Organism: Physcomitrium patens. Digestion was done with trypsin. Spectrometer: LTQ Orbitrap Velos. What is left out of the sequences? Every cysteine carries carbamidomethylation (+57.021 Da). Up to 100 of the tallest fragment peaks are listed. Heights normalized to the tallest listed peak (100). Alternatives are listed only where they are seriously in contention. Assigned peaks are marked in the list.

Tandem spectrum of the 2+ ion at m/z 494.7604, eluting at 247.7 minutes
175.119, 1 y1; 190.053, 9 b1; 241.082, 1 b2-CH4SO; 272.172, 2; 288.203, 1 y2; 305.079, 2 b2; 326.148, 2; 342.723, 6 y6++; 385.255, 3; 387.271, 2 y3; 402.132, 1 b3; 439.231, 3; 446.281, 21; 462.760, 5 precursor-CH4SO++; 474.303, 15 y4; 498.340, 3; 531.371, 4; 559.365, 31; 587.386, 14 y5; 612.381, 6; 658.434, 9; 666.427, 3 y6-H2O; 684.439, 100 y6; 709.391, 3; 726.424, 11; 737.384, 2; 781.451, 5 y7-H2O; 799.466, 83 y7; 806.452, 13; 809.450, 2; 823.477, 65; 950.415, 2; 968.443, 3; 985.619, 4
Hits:
1. (ac)-M(ox)DPLSVLR, 99%
Precursor error: +0.3 ppm | Matched intensity: 57% | Precursor neutral mass: 987.506 Da